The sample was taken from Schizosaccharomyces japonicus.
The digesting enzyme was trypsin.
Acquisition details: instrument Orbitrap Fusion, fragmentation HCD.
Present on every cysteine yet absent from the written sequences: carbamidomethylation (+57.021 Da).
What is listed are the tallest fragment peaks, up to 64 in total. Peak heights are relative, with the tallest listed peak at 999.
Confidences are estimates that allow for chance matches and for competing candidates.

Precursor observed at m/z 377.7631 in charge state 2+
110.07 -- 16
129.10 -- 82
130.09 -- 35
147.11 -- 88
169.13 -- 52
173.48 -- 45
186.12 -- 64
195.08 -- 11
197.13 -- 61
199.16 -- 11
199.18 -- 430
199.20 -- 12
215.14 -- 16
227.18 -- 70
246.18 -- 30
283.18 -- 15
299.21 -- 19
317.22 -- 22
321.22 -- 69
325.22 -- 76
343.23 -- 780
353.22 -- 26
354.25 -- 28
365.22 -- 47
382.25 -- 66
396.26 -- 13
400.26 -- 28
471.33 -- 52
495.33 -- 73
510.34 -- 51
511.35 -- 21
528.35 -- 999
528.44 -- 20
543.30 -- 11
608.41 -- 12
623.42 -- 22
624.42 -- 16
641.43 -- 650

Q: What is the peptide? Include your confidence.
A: LLGKPVK
Probability correct: 99%

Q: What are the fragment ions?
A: y(1) (147.11) | y(2) (246.18) | y(3) (343.23) | y(4) (471.33) | y(5) (528.35) | y(6) (641.43) | y(6)++ (321.22) | b(2) (227.18) | b(6) (608.41) | y(1)-H2O (129.10) | y(1)-NH3 (130.09) | y(3)-H2O (325.22) | a(2) (199.18) | internal PV-CO (169.13) | internal GK (186.12) | internal PV (197.13) | internal GKP (283.18) | internal LGK (299.21) | internal GKPV (382.25) | internal LGKP (396.26)

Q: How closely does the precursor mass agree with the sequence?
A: Computed m/z 377.7629, giving +0.5 ppm error.

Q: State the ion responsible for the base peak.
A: m/z: 528.35 | Ion: y(5) | Description: the last 5 residues (GKPVK), charge 1+